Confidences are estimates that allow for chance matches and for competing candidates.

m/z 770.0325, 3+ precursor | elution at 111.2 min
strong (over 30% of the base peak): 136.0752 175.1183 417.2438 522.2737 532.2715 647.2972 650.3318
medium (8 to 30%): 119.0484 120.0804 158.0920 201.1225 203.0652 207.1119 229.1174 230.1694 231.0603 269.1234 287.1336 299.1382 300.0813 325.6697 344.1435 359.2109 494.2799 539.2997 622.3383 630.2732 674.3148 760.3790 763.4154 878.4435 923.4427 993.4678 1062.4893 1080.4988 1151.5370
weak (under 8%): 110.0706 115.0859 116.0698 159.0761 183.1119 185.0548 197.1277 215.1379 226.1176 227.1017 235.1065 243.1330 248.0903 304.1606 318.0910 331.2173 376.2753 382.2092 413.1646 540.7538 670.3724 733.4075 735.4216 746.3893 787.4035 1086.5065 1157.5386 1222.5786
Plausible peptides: {"(tmt)-EYQLN(deam)DSAAYYLN(deam)DLER": "confident"}
Chemical formula: C99[13C]4H151N22[15N]O37 | Mass error: +0.5 ppm | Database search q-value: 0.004 | Protein match: Guanine nucleotide-binding protein G(i) subunit alpha-2 (GNAI2, P04899) | Species: Homo sapiens | Measured neutral mass: 2307.076 Da | Stretches of unproven order: none
Assignments:
136.0752  imm Y
650.3318  b3
175.1183  y1
532.2715  y4
417.2438  y3
522.2737  b2
647.2972  y5
359.2109  b1
763.4154  b4
760.3790  y6
230.1694  intact tag
878.4435  b5
229.1174  int(LN(deam))
1062.4893  b7-H2O
993.4678  b6
300.0813  int(N(deam)DS-H2O)
344.1435  int(LN(deam)D)
923.4427  y7
1080.4988  b7
201.1225  int(LN(deam)-CO)
158.0920  y1-NH3
231.0603  int(N(deam)D)
630.2732  y5-NH3
287.1336  y2-NH3
622.3383  a3
207.1119  int(AY-CO)
1151.5370  b8
494.2799  a2
203.0652  int(DS)
1086.5065  y8
1222.5786  b9
243.1330  int(LE)
735.4216  a4
746.3893  b4-NH3
235.1065  int(AY)
331.2173  a1
304.1606  y2
185.0548  int(DS-H2O)
1157.5386  y9
318.0910  int(N(deam)DS)
159.0761  int(SA)
215.1379  int(LE-CO)

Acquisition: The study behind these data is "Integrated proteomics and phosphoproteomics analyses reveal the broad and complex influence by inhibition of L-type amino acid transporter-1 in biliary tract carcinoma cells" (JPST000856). Sample from Homo sapiens. Experimental condition: strain: KKU-100; material: biliary tract cancer cells; extract: whole proteome. The proteins underwent trypsin digestion. Source instrument: Q Exactive.